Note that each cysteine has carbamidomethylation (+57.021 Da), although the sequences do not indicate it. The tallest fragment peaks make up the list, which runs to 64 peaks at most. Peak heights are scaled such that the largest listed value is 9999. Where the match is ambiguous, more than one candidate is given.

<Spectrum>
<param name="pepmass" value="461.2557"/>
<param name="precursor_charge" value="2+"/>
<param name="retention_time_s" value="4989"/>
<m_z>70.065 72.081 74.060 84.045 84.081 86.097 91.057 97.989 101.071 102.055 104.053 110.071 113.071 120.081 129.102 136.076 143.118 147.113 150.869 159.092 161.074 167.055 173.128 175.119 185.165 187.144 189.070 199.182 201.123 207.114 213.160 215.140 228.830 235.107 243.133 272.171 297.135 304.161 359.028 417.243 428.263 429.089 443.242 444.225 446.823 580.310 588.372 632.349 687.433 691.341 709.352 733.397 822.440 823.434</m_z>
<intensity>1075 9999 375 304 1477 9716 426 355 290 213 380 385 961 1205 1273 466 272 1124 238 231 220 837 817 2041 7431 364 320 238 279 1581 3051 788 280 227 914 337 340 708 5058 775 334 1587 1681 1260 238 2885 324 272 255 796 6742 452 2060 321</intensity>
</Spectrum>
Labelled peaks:
m/z 175.119: y1 +R
m/z 304.161: y2 +E
m/z 417.243: y3 +L
m/z 580.310: y4 +Y
m/z 709.352: y5 +E
m/z 822.440: y6 +L
m/z 213.160: b2 +VL
m/z 691.341: y5-H2O
m/z 185.165: a2
m/z 215.140: LE-CO internal
m/z 243.133: LE internal
m/z 72.081: imm(V)
m/z 84.045: imm(E-H2O)
m/z 86.097: imm(L/I)
m/z 102.055: imm(E)
m/z 136.076: imm(Y)
Rank 1: VLEYLER (95%)
Chemical formula: C42H68N10O13; Matched intensity: 64%; Measured neutral mass: 920.497 Da; Order not shown by the fragments: none

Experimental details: Species sampled: Caenorhabditis elegans. Conditions of this sample: material: whole animals, neuronal proteins labelled by TurboID; genotype: pan-neuronal pkc-1(A160E) gain of function; pan-neuronal TurboID; time: young adult; extract: streptavidin-enriched proteins, total peptides. The peptides result from digestion with trypsin. MS2 spectra: HCD, acquired on Q Exactive HF.